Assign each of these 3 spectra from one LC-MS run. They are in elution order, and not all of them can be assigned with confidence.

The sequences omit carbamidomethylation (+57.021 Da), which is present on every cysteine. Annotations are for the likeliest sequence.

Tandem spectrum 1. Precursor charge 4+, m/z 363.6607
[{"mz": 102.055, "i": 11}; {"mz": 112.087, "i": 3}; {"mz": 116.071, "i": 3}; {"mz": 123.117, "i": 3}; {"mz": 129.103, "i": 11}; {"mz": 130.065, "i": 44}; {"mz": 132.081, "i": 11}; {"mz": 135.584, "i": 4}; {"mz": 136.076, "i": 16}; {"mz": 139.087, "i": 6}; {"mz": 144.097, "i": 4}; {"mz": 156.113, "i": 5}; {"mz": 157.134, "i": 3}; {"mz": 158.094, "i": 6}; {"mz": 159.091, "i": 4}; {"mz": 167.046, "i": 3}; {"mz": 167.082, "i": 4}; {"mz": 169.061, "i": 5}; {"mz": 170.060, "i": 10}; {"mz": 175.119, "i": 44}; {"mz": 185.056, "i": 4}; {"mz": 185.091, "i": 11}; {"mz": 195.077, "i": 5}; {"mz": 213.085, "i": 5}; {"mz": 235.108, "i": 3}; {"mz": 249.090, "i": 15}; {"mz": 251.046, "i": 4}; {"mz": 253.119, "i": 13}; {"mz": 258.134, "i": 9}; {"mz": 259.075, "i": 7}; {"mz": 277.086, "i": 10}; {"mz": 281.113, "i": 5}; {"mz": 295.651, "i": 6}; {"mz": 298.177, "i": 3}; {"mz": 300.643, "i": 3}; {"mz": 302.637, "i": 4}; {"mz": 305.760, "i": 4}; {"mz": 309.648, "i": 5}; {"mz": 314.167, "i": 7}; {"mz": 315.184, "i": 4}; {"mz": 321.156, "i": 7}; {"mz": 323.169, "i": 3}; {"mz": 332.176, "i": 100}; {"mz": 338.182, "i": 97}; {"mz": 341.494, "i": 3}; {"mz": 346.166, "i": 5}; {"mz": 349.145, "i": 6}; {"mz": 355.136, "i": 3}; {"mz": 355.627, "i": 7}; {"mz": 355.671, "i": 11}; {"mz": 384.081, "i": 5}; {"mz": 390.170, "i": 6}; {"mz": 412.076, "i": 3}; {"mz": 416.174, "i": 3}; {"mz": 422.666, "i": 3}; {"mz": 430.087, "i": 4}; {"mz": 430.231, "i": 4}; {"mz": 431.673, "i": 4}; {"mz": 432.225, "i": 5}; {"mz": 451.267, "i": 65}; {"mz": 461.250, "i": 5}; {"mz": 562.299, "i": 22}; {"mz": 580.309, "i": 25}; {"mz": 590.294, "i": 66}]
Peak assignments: 338.182 y2; 451.267 y3; 175.119 y1; 580.309 y4; 562.299 y4-H2O; 136.076 immonium Y; 102.055 immonium E; 321.156 y2-NH3; 158.094 b2 2+; 390.170 internal-M[Oxidation]EL; 430.087 internal-EE[Cation:Al]M[Oxidation]; 315.184 b2; 159.091 immonium W; 431.673 y6-H2O 2+; 412.076 internal-EE[Cation:Al]M[Oxidation]-H2O; 112.087 immonium R-NH3
Proposed sequence: KWQEEM[Oxidation]ELYR plus an aluminium ion in place of three protons (+23.958 Da), site not determined
Confidence in the match: more likely than not
Not ruled out: KW[Oxidation]QEEMELYR with an aluminium ion in place of three protons (+23.958 Da); the site is not settled (less likely)

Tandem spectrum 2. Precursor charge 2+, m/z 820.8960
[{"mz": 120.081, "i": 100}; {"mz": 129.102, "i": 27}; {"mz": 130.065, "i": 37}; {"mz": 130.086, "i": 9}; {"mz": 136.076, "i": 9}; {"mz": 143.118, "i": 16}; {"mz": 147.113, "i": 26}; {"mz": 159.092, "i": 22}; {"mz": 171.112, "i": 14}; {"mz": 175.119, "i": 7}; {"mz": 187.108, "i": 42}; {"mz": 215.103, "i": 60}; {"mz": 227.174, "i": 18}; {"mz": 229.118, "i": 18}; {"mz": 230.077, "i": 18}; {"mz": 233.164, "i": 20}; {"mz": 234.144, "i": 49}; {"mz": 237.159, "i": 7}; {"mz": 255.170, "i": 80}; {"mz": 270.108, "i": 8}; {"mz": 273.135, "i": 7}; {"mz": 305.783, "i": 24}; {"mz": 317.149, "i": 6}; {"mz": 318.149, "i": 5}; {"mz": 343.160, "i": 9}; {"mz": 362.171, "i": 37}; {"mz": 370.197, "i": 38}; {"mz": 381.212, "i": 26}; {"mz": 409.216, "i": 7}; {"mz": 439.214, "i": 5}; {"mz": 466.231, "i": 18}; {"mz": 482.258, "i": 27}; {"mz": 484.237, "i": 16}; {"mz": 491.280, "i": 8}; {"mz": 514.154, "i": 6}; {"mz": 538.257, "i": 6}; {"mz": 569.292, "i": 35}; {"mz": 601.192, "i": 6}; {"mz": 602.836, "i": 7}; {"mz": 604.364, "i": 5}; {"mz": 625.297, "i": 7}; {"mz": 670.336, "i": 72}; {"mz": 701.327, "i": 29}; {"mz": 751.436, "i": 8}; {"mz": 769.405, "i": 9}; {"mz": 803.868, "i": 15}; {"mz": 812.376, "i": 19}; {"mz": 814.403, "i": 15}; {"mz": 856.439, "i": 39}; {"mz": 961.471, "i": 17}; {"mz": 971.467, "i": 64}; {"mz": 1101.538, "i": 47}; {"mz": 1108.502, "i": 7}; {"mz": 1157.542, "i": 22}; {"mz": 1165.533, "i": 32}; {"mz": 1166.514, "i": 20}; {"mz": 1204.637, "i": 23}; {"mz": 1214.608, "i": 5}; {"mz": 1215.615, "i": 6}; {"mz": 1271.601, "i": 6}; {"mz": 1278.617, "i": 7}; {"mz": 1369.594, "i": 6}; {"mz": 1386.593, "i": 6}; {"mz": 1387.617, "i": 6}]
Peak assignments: 120.081 immonium F; 255.170 b2; 670.336 y6; 971.467 y9; 234.144 y2; 187.108 internal-SV; 856.439 y8; 370.197 b3; 569.292 y5; 482.258 y4; 129.102 y1-H2O; 381.212 y3; 147.113 y1; 1157.542 y10; 159.092 immonium W; 812.376 prec-NH3 2+; 227.174 a2; 229.118 internal-LD; 230.077 internal-DN; 466.231 b4-H2O; 484.237 b4; 769.405 y7; 343.160 internal-LDN; 130.086 y1-NH3; 237.159 b2-H2O; 1369.594 y12-NH3
Proposed sequence: [Formyl]-LLDNWDSVTSTFSK
Confidence in the match: highly likely

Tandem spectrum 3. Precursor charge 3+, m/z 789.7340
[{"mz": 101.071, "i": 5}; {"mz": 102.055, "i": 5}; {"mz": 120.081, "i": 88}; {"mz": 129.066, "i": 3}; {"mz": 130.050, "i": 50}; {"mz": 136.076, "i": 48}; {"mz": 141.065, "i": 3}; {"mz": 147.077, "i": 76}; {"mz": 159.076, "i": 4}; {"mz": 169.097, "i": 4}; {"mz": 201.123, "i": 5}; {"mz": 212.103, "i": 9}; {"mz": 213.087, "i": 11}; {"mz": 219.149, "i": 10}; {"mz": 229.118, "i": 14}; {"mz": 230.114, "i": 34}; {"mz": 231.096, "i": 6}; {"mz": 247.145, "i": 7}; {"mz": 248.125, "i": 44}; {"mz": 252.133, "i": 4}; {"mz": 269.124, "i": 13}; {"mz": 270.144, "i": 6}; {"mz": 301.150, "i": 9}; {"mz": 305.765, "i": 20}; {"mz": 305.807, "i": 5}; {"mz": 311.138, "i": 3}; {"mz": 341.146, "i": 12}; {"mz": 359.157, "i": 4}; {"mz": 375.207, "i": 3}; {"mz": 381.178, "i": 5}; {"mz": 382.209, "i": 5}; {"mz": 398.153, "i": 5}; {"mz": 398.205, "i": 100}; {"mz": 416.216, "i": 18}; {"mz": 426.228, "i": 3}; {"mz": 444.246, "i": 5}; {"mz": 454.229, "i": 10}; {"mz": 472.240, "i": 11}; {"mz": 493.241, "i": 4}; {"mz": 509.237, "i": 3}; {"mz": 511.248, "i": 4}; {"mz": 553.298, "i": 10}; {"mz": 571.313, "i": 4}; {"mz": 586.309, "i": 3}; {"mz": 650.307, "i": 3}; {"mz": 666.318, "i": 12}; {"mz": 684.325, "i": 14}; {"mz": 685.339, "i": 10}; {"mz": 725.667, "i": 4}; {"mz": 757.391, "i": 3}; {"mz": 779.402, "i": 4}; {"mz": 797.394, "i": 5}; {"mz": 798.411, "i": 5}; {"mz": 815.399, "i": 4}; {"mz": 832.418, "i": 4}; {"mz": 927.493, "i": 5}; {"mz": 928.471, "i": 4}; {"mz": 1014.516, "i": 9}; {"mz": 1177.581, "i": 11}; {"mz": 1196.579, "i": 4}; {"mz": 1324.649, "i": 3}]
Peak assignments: 398.205 y4; 120.081 immonium F; 147.077 y1; 130.050 y1-NH3; 136.076 immonium Y; 230.114 b3; 229.118 internal-VE; 684.325 y7; 666.318 y7-H2O; 341.146 b4-H2O; 472.240 b5; 213.087 y2-NH3; 1177.581 b11-H2O; 685.339 b7; 219.149 internal-FV-CO; 553.298 b6-H2O; 454.229 b5-H2O; 1014.516 b10-H2O; 301.150 y3; 212.103 b3-H2O; 247.145 internal-FV; 231.096 internal-TE; 444.246 a5; 927.493 b9-H2O; 101.071 a2; 201.123 internal-LS; 381.178 y4-NH3; 102.055 immonium E; 815.399 b8-NH3; 359.157 b4; 928.471 b9-NH3; 252.133 internal-PAT[Dehydrated]; 779.402 y8-H2O; 169.097 internal-PA; 571.313 b6; 832.418 b8; 159.076 internal-GT; 509.237 y5-NH3; 1324.649 b12-H2O; 141.065 internal-GT-H2O; 129.066 b2; 311.138 internal-YF
Proposed sequence: AGTELVNFLSYFVELGTQPAT[Dehydrated]Q
Confidence in the match: more likely than not

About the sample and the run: The sample material stems from Homo sapiens. The sample: material: HDL from plasma; clinical group: hemodialysis, non-diabetic. Protease for the digest: trypsin. The instrument in this experiment was Q Exactive.